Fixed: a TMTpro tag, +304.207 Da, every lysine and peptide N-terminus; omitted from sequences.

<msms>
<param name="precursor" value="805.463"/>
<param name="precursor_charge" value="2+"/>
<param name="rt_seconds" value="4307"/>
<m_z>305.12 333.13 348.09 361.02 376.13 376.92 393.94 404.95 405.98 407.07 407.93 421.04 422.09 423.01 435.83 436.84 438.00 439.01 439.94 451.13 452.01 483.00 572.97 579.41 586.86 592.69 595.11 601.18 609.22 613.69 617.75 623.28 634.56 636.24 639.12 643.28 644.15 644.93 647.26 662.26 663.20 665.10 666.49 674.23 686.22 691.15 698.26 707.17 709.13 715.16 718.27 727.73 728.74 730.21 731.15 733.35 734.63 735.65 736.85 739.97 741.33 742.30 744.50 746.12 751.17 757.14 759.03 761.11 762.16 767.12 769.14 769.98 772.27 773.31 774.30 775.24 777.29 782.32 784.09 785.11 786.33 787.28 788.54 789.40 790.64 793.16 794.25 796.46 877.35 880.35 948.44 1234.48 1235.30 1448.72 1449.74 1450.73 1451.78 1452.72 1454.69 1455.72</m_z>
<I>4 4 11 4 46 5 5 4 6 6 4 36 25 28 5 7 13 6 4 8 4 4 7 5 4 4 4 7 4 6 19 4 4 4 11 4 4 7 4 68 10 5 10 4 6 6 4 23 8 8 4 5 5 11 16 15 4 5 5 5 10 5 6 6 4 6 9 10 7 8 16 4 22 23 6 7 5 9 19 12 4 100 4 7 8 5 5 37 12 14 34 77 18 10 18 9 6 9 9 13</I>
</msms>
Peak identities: 451.13 = y1 +K | 662.26 = y3 +PN | 733.35 = y4 +A | 880.35 = y5 +F | 1234.48 = y9 | 617.75 = y9++ | 376.13 = b1 +A | 601.18 = b4 +PGA | 730.21 = b5 +E | 877.35 = b6 +F | 948.44 = b7 +A | 348.09 = a1 | 796.46 = precursor-H2O++ | 663.20 = y3 isotope | 1235.30 = y9 isotope
Suggested sequence: APGAEFAPNK
Confidence: 0.98
Close rivals: none in contention
Modified residues: only the fixed ones; Share of listed intensity explained: 34%; Bond coverage: 6 of 9; Organism: Homo sapiens; Precursor neutral mass: 1608.911 Da; Peptide ends: one end was not made by the enzyme; Residues the ladder does not order: P2-A4, P8-N9

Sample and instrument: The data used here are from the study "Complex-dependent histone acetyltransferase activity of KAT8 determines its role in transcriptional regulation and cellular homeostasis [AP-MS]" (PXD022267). Source organism: Homo sapiens. The sample: strain: THP-1; material: cells, anti-FLAG immunoprecipitate; treatment: anti-FLAG pull-down; mixed bait: parental, FLAG-KANSL2, FLAG-KANSL3, FLAG-KAT8. Protein digestion was performed with trypsin. Tandem mass spectra were obtained on Orbitrap Fusion Lumos by means of CID fragmentation. MS2 resolution: low (0.5 m/z tolerance).